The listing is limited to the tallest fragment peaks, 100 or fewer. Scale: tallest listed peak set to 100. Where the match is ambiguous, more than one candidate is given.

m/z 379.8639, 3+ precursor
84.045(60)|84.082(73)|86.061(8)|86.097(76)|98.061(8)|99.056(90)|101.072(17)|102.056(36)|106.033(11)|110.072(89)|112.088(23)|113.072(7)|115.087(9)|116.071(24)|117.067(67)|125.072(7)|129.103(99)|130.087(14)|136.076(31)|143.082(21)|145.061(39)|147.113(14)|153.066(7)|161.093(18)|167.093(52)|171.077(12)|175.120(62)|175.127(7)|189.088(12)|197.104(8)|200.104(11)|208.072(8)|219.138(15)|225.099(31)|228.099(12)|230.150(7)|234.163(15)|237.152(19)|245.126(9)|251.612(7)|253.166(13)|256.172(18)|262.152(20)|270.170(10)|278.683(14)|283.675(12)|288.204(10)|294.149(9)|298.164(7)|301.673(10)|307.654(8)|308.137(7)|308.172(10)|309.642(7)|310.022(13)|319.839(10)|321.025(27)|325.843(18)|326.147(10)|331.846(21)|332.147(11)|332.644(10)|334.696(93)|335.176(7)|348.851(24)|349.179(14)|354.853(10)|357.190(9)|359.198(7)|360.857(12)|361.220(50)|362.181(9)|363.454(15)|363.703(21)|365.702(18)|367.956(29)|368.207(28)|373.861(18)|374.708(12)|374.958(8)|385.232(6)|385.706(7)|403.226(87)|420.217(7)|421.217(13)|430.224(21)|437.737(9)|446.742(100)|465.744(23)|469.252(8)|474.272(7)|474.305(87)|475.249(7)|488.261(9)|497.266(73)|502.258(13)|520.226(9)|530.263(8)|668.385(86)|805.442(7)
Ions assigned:
- y1, 175.120
- y2, 262.152
- y3, 361.220
- y4, 474.305
- y5, 668.385
- y5^2, 334.696
- y6, 805.442
- y6^2, 403.226
- y7^2, 446.742
- y7^3, 298.164
- y8^2, 497.266
- y8^3, 331.846
- y9^3, 360.857
- b2, 145.061
- b6^2, 332.644
- y2-NH3, 245.126
- y7-H2O^2, 437.737
- y8-H2O^2, 488.261
- b3-H2O, 228.099
- a2, 117.067
- parent-H2O^3, 373.861
- int(ST-CO), 161.093
- int(ST-H2O), 171.077
- int(ST), 189.088
- int(SH-CO), 197.104
- int(SH), 225.099
- int(TSH-H2O), 308.137
- int(H[Carbamidomethyl]L), 308.172
- int(TSH), 326.147
- int(HH[Carbamidomethyl]), 332.147
- int(TSHH[Carbamidomethyl]), 520.226
- Imm-L/I, 86.097
- Imm-H, 110.072
- Imm-R-NH3, 112.088
Likeliest peptide: GSTSHH[Carbamidomethyl]LVSR
Confidence in the match: 90%
Formula: C46H76N18O16; Monoisotopic mass: 1136.5687 Da; Cleavages seen: 9 of 9; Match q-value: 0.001; Residues the ladder does not order: none

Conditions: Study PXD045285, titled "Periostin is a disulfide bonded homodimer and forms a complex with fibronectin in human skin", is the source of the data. The material is from Homo sapiens. Conditions of this sample: material: skin; fraction: upper gel band. Digested with trypsin. Acquisition details: instrument Orbitrap Eclipse, fragmentation HCD.